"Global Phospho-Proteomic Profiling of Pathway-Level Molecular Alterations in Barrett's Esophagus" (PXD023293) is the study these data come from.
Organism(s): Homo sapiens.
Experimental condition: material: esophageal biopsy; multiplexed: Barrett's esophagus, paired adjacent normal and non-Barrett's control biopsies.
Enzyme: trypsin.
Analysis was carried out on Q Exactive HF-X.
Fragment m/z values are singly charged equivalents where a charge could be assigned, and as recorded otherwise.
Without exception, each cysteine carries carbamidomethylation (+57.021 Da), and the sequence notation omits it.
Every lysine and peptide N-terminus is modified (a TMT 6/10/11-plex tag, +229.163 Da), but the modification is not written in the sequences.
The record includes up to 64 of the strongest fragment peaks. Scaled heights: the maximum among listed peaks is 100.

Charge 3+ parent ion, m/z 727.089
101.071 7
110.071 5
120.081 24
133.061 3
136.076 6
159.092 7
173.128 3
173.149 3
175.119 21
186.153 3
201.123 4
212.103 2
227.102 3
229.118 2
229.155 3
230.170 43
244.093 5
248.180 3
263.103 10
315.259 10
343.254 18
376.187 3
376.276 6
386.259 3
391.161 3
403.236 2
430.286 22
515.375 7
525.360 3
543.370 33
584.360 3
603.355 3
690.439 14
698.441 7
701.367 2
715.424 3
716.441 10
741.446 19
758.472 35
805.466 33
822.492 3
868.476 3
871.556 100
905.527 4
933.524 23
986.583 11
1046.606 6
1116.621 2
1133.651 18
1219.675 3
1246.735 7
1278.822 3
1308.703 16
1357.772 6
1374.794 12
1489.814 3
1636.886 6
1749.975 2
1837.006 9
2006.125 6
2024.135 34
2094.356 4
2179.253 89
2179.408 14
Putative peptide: LSIFDQLFDIPKER
Confidence: secure, 99%
Chemical formula: C96[13C]8H165N21[15N]2O27
Monoisotopic mass: 2178.2454 Da
Matched intensity: 82%
Bonds covered: 11 of 13
Protein match: Splicing factor 3A subunit 3 (SF3A3, Q12874)
Protein positions: 164-177
Protein's organism: Homo sapiens
Residues whose order the peaks leave open: P11-E13
Marked peaks:
101.071 7 imm. Q
110.071 5 none
120.081 24 imm. F
133.061 3 none
136.076 6 none
159.092 7 none
173.128 3 internal SI-CO
173.149 3 none
175.119 21 y1
186.153 3 none
201.123 4 internal SI
212.103 2 none
227.102 3 none
229.118 2 internal DI
229.155 3 none
230.170 43 tag ion
244.093 5 internal DQ
248.180 3 none
263.103 10 internal FD
315.259 10 a1
343.254 18 b1
376.187 3 internal IFD
376.276 6 none
386.259 3 none
391.161 3 internal FDQ
403.236 2 none
430.286 22 b2
515.375 7 a3
525.360 3 b3-H2O
543.370 33 b3
584.360 3 internal PKE
603.355 3 none
690.439 14 b4
698.441 7 none
701.367 2 none
715.424 3 none
716.441 10 none
741.446 19 y4-NH3
758.472 35 y4
805.466 33 b5
822.492 3 none
868.476 3 none
871.556 100 y5
905.527 4 a6
933.524 23 b6
986.583 11 y6
1046.606 6 b7
1116.621 2 y7-NH3
1133.651 18 y7
1219.675 3 none
1246.735 7 y8
1278.822 3 none
1308.703 16 b9
1357.772 6 y9-NH3
1374.794 12 y9
1489.814 3 y10
1636.886 6 y11
1749.975 2 y12
1837.006 9 y13
2006.125 6 none
2024.135 34 none
2094.356 4 none
2179.253 89 precursor
2179.408 14 none